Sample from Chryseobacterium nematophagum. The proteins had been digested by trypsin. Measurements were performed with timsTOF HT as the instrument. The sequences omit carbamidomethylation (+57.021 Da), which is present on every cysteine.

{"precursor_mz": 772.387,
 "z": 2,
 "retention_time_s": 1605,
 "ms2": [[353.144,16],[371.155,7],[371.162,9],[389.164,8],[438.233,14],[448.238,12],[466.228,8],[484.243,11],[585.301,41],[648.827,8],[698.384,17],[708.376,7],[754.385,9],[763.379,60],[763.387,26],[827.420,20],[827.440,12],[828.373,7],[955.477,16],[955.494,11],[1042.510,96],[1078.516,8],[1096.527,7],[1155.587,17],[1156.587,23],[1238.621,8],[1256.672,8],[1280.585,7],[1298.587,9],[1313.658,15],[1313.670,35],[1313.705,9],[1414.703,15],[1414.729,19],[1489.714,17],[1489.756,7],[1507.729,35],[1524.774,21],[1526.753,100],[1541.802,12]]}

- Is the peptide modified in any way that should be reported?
  Yes. Mods: deamidation on Q1 and deamidation on Q8.

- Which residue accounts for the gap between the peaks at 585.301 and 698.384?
  That is a gap of 113.083, so it matches leucine or isoleucine (L/I) (residue mass 113.084).

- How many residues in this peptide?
  Peptide length = 14 residues.

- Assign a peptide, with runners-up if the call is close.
  Q[Deamidated]TGTISQQ[Deamidated]LHSDVK, probability 0.95

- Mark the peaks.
  b4-18	371.155
b4	389.164
y4	448.238
b5-18	484.243
y5	585.301
y12-17^2+	648.827
y6	698.384
parent-18^2+	763.379
y7	827.420
b8-18	828.373
y8	955.477
y9	1042.510
b10-18	1078.516
b10	1096.527
y10	1155.587
y10 13C	1156.587
y11-18	1238.621
y11	1256.672
b12-18	1280.585
b12	1298.587
y12	1313.670
y13	1414.729

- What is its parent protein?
  Lipoprotein (D1632_13195, A0A3M7L8L6), residues 308 to 321.